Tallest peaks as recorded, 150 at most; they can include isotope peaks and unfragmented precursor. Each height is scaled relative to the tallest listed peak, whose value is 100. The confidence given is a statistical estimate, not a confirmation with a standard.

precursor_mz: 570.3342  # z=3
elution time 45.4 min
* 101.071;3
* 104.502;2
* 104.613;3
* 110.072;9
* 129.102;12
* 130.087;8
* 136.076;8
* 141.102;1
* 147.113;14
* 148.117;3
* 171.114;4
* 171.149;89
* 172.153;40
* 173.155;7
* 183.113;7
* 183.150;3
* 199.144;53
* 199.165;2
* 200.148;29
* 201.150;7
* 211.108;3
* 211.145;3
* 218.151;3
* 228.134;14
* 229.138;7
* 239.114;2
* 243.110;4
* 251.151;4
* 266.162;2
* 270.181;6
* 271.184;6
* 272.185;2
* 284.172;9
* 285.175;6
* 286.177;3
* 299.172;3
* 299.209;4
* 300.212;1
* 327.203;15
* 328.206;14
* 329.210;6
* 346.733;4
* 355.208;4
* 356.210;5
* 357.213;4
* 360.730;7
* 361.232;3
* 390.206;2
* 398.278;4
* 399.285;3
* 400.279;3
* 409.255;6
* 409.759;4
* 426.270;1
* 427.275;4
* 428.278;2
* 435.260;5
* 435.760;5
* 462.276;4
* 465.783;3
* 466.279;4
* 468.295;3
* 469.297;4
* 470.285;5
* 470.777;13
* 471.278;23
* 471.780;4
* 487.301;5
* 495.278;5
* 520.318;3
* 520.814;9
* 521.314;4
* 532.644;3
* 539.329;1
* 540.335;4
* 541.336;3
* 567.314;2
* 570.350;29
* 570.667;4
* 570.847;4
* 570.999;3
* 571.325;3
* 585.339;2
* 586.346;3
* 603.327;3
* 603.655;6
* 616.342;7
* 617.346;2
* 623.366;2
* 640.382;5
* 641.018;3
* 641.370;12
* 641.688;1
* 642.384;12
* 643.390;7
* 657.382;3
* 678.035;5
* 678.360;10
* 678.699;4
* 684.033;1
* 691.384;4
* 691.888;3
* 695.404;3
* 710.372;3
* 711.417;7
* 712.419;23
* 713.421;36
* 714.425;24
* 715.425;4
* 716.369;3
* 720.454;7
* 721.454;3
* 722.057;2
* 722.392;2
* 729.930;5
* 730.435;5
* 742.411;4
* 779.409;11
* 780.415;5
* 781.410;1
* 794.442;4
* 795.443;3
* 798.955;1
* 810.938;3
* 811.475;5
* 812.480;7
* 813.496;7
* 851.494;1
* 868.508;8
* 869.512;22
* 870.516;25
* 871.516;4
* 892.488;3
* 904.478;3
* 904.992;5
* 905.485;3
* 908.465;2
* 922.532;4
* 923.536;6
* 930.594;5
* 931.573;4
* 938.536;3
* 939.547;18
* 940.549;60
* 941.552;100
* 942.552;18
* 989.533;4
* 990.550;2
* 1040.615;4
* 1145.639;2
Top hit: LHIRTVPLYESPRK, probability 90%
Modified residues: none
Molecular formula: C78H129N23O20
Calculated monoisotopic mass: 1707.9784 Da
Explained intensity: 12%
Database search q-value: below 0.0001
Organism: Mus musculus
Precursor neutral mass: 1707.981 Da
Order taken from the database: L1-H2, I3-V6, S11-R13
Peaks accounted for: y1 (147.11) | y1-H2O (129.10) | y6 (779.41) | imm H (110.07) | y1-NH3 (130.09) | imm Y (136.08) | y5 (616.34) | b6 (720.45) | b6^2+ (360.73) | b7^2+ (409.26) | y12^2+ (729.93) | y12^2+ isotope (730.44) | y4 (487.30) | y8^2+ (495.28) | y6 isotope (780.42) | b8 (930.59) | b7^2+ isotope (409.76) | b2 (251.15) | y8 (989.53) | y7 (892.49) | b6 isotope (721.45) | b6^2+ isotope (361.23) | y1 isotope (148.12) | y5 isotope (617.35) | y6^2+ (390.21)
Probable co-eluting peptide: VVAGVATALAHK [z=2] - b2 (199.14) | b3 (270.18) | y2 (284.17) | b4 (327.20) | y3 (355.21) | b5 (426.27) | y4 (468.30) | y5 (539.33) | y6 (640.38) | y7 (711.42) | y10 (938.54)

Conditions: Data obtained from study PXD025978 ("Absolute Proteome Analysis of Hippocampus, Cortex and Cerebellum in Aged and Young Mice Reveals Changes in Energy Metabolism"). Sample organism: Mus musculus. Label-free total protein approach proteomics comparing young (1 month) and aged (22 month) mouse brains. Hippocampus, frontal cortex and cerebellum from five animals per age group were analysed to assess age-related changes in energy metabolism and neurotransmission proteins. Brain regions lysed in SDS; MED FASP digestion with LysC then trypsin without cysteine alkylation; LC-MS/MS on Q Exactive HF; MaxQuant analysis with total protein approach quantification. The sample: strain: C57BL/10J; extract: SDS lysate, MED FASP LysC and trypsin digest. The peptides result from digestion with trypsin. These are HCD spectra acquired on Q Exactive HF.